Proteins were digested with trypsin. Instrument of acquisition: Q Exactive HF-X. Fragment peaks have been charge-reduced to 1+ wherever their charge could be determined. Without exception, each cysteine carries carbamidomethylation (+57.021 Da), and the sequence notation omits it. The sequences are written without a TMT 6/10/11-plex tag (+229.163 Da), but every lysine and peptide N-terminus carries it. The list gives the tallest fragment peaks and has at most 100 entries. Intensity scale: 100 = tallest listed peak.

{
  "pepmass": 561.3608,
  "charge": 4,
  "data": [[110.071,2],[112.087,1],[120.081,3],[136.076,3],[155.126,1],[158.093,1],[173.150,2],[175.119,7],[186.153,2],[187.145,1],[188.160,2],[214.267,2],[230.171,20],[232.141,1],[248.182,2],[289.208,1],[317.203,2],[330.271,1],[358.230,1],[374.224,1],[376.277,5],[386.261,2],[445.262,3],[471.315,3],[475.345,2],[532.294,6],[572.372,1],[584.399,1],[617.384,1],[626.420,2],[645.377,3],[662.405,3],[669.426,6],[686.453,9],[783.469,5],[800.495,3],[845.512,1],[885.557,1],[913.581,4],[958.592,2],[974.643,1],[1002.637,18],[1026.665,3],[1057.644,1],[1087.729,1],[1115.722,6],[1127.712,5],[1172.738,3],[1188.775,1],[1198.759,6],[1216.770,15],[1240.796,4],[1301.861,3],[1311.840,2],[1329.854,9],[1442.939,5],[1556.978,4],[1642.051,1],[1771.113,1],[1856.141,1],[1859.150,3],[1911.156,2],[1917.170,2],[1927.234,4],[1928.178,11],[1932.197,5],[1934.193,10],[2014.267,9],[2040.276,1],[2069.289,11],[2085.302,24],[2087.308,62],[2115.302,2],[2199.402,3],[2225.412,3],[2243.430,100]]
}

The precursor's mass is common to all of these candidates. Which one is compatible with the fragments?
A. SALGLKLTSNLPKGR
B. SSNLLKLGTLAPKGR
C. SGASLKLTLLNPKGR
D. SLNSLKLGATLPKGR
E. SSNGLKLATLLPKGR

The answer is SGASLKLTLLNPKGR, option C. Matched b and y ions stand at 7 for A, 5 for B, 19 for C, 5 for D and 5 for E.

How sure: very strong
Fragment assignments: 112.087 -> immonium R-NH3, 158.093 -> y1-NH3, 175.119 -> y1, 230.171 -> tag ion, 232.141 -> y2, 289.208 -> a1, 317.203 -> b1, 374.224 -> b2, 445.262 -> b3, 532.294 -> b4, 572.372 -> y3-NH3, 617.384 -> a5, 645.377 -> b5, 669.426 -> y4-NH3, 686.453 -> y4, 783.469 -> y5-NH3, 800.495 -> y5, 913.581 -> y6, 974.643 -> a6, 1002.637 -> b6, 1026.665 -> y7, 1087.729 -> a7, 1115.722 -> b7, 1127.712 -> y8, 1188.775 -> a8, 1198.759 -> b8-H2O, 1216.770 -> b8, 1240.796 -> y9, 1301.861 -> a9, 1311.840 -> b9-H2O, 1329.854 -> b9, 1442.939 -> b10, 1556.978 -> b11